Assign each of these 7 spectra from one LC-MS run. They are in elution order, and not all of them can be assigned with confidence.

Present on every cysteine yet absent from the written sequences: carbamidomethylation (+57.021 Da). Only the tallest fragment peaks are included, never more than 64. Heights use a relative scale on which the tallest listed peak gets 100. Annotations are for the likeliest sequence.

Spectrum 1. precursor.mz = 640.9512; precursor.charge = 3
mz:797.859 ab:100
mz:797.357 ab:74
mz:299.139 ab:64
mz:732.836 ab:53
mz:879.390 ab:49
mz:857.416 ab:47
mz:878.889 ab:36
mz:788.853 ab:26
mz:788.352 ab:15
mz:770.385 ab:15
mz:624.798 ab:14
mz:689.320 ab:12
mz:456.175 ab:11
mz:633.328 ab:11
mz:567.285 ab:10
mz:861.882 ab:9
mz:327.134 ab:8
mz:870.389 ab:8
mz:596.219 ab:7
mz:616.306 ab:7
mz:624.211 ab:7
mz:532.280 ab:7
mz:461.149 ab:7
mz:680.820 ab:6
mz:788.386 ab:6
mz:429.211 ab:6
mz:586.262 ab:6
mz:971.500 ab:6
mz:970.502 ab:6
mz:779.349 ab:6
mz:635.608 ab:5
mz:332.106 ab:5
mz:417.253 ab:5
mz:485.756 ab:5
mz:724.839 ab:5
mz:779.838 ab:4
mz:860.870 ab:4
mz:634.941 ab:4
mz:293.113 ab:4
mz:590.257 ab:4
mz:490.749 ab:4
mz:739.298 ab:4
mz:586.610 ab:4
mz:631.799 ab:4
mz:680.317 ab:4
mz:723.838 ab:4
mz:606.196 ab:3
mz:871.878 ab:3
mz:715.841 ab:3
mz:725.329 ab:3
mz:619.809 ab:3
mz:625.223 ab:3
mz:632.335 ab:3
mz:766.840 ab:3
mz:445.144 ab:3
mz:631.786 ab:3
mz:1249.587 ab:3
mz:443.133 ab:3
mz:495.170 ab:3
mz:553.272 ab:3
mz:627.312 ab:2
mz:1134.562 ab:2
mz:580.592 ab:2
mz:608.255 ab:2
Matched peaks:
ion	m/z
internal YE	293.113
a2	299.139
b2	327.134
internal SED	332.106
y3	417.253
y7(2+)	429.211
b3	456.175
internal ESED	461.149
y8(2+)	485.756
internal SEDY	495.170
y4	532.280
y9(2+)	567.285
y14(3+)	586.262
y5-NH3	616.306
y10(2+)	624.798
y5	633.328
p-NH3(3+)	634.941
y11-H2O(2+)	680.317
y11-H2O(2+) M+1	680.820
y11(2+)	689.320
y12(2+)	732.836
y6	770.385
y13-H2O(2+)	788.352
y13-H2O(2+) M+1	788.853
y13(2+)	797.357
y13(2+) M+1	797.859
y7	857.416
y14(2+)	878.889
y14(2+) M+1	879.390
y8	970.502
y8 M+1	971.500
Ranking:
- YYESEDYISHTDNKR as its M+1 isotope (confidence 0.90)

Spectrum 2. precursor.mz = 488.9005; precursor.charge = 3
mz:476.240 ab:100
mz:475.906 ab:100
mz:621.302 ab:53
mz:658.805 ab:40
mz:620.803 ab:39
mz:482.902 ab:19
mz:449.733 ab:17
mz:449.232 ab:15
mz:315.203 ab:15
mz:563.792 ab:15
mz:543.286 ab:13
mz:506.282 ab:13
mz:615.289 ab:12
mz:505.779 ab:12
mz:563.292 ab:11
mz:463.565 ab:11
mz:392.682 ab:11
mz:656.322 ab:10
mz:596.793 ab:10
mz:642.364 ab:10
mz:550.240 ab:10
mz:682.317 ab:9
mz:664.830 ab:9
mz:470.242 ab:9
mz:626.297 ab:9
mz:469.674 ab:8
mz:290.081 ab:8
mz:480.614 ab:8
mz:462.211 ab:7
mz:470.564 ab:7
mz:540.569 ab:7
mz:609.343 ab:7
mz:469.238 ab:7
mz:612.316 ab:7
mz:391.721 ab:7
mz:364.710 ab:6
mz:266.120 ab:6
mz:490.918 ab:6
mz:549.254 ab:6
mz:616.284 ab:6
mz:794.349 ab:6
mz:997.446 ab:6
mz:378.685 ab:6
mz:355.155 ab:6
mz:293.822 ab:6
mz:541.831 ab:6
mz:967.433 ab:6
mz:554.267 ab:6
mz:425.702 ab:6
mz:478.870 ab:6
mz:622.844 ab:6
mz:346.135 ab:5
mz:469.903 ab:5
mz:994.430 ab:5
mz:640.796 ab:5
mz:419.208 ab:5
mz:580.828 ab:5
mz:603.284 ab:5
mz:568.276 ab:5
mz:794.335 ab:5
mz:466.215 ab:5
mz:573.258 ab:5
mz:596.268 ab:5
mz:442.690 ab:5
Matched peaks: -
Ranking: no confident match

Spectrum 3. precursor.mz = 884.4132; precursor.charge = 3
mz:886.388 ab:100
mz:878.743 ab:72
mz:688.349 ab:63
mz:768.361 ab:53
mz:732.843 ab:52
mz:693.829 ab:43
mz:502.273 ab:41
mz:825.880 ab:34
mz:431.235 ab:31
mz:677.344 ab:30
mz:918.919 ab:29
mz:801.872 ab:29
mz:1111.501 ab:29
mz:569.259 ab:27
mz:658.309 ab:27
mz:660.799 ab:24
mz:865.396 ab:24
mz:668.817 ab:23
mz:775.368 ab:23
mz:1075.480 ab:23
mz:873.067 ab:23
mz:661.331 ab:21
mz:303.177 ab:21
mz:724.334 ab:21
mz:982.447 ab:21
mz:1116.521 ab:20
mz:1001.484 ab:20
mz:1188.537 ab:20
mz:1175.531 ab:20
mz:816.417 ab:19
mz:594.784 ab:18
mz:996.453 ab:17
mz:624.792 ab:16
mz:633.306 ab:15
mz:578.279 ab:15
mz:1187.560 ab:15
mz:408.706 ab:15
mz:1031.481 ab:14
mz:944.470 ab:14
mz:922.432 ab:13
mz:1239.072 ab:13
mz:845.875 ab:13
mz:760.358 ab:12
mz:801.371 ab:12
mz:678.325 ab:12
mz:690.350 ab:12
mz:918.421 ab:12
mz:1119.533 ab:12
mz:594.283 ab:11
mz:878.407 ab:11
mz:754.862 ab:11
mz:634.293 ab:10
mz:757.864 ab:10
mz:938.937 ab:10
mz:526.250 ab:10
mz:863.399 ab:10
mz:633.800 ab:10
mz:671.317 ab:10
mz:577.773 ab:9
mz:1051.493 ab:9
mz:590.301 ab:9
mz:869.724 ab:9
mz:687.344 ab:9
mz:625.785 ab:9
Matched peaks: -
Ranking: unknown

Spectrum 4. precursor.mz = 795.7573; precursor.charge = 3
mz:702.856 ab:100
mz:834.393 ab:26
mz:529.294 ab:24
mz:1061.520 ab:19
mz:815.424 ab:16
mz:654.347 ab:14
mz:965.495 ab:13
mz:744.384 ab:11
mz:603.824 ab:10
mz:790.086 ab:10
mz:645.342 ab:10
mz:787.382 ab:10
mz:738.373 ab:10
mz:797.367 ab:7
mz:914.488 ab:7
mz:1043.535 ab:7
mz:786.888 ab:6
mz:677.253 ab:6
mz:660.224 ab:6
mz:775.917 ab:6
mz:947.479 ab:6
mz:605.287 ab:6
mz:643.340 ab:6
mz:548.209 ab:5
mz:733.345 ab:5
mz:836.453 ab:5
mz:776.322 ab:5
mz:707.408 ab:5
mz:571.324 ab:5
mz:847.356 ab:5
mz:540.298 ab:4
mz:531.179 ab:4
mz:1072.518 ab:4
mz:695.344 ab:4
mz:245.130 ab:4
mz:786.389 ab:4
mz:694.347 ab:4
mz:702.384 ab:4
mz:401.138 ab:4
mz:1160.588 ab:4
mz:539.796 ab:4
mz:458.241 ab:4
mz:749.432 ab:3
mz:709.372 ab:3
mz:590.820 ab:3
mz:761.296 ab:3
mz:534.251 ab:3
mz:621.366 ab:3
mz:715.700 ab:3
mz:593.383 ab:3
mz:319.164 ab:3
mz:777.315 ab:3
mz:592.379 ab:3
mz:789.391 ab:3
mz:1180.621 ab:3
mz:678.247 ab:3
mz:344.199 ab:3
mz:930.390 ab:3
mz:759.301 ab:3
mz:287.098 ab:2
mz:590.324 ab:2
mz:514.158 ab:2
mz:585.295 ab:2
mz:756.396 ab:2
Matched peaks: -
Ranking: unassigned
Several fragments fit a peptide of similar m/z: NAPFVNITQAETER (2+, m/z 795.40): y4 534.251, y5 605.287, y6 733.345, y7 834.393, y8 947.479, y9 1061.520, y10 1160.588

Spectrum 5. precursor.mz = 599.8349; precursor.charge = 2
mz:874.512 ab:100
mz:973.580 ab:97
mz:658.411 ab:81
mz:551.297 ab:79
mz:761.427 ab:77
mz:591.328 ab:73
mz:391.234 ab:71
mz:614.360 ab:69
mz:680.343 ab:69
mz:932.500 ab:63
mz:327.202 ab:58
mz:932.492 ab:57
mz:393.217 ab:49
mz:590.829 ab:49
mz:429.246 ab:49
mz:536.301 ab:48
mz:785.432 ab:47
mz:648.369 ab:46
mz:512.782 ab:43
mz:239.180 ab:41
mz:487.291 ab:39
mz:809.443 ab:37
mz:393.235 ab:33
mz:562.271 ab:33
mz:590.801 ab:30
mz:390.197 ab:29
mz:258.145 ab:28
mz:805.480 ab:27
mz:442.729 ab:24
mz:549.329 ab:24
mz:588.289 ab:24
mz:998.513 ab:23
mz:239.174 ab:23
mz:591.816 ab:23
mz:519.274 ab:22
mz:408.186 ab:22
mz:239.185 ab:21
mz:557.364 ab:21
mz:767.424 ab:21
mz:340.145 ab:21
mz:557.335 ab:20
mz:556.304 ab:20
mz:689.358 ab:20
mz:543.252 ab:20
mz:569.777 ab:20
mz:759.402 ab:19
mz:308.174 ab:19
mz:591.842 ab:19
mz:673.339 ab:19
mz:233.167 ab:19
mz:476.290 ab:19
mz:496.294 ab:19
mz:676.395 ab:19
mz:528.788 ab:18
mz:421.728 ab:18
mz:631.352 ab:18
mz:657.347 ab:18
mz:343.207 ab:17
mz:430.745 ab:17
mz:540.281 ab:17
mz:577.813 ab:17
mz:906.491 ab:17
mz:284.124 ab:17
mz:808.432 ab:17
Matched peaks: -
Ranking: unknown

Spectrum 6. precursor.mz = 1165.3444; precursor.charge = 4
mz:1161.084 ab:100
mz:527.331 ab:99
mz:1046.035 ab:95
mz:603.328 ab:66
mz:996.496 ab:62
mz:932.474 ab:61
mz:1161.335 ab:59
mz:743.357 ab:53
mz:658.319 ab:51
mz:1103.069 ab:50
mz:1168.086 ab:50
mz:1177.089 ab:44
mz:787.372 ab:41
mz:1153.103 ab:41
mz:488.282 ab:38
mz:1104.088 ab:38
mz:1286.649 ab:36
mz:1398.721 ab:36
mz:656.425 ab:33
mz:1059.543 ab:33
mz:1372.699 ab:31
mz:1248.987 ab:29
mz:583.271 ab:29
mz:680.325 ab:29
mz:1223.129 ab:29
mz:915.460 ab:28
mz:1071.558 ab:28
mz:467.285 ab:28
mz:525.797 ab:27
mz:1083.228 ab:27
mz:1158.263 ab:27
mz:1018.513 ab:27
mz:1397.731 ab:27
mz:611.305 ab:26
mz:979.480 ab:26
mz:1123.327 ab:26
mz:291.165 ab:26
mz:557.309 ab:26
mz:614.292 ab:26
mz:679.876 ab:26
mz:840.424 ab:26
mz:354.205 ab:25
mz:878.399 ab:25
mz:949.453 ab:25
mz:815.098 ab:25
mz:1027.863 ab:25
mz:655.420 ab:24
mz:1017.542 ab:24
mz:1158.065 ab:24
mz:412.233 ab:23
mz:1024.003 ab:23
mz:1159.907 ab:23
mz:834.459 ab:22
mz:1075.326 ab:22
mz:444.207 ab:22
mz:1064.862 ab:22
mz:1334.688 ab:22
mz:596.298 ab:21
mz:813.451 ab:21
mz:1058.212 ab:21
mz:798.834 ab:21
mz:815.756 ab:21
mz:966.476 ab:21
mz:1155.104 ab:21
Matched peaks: -
Ranking: no confident match

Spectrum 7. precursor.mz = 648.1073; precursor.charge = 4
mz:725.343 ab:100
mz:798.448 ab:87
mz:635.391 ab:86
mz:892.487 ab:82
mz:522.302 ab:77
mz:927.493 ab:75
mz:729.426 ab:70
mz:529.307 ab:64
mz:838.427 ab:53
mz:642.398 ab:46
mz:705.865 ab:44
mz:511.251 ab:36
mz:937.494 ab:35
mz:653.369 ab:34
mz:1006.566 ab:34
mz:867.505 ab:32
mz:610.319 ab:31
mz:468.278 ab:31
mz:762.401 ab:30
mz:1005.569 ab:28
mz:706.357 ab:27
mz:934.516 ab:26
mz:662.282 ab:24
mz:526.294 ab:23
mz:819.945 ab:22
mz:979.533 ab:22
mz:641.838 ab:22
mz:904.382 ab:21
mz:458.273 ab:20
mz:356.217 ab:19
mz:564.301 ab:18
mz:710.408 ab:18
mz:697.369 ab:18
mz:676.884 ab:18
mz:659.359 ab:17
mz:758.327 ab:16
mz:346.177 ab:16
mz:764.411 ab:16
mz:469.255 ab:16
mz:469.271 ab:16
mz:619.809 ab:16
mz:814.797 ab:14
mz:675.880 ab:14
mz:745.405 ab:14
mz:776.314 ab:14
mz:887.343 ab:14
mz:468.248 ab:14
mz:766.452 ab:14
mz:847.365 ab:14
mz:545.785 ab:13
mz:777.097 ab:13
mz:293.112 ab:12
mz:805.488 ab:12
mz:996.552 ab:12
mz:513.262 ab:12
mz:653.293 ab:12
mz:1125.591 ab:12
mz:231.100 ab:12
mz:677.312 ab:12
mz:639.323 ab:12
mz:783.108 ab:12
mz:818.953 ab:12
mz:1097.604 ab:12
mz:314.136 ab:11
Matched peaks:
ion	m/z
b3	356.217
y6	653.369
y18(3+)	659.359
b12(2+)	675.880
y13(2+)	705.865
b6	710.408
y14(2+)	762.401
y7	766.452
b7-H2O	805.488
y15(2+)	818.953
y8	867.505
b8-H2O	934.516
y9-NH3	979.533
y9	996.552
y10	1125.591
Ranking:
- ELLEKPIELLDGIEETLQALHGK as its M+1 isotope (confidence 0.90)
Probably co-isolated: NQFAEANAGLEYLFSLR (3+, m/z 648.32): y4 522.302, y5 635.391, y6 798.448, y7 927.493, y9 1097.604

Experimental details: The analysed material came from Flavobacterium sp. F52. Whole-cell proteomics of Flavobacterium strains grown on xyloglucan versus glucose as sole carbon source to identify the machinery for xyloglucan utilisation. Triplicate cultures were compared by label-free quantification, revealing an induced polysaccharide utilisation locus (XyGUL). Experimental condition: strain: DSM2064 (UW101); material: whole cells; medium: minimal A medium with xyloglucan. The digest was prepared with trypsin. The experiment used Orbitrap Fusion as its mass spectrometer.